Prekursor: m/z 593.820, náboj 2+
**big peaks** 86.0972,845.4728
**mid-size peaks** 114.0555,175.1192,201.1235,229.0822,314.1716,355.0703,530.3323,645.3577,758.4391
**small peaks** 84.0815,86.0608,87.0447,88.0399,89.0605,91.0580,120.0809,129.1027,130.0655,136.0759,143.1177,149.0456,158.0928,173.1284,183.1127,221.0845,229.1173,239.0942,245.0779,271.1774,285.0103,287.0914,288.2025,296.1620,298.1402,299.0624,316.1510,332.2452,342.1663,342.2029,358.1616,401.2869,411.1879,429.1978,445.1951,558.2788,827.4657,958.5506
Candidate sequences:
1. [Acetyl]-ADISLDELIR (0.99)
Modifications: acetylation on the N-terminus | Intensity explained: 85% | Backbone bonds with an ion: 9 of 9 | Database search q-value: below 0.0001 | Source protein: Polymerase delta-interacting protein 3 (POLDIP3, Q9BY77) | Residues: 2-11 | Species: Homo sapiens | Measured neutral mass: 1185.625 Da | Order taken from the database: none
Interpreted peaks: 86.10 [L/I immonium]; 845.47 [y7+]; 201.12 [int IS]; 758.44 [y6+]; 229.08 [b2+]; 645.36 [y5+]; 175.12 [y1+]; 530.33 [y4+]; 114.06 [b1+]; 314.17 [a3+]; 411.19 [b4-H2O+]; 342.17 [b3+]; 229.12 [int DI]; 298.14 [int DIS-H2O]; 88.04 [D immonium]; 288.20 [y2+]; 173.13 [int IS-CO]; 401.29 [y3+]; 316.15 [int DIS]; 429.20 [b4+]; 958.55 [y8+]; 86.06 [a1+]; 271.18 [y2-NH3+]; 445.20 [int SLDE]; 358.16 [int LDE]; 183.11 [int IS-H2O]; 827.47 [y7-H2O+]; 158.09 [y1-NH3+]; 245.08 [int DE]

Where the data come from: Species: Homo sapiens. The sample: strain: THP-1; material: nuclear lysate; treatment: anti-QKI5 immunoprecipitation. Digestion of the proteins employed trypsin. Measured on Q Exactive (HCD).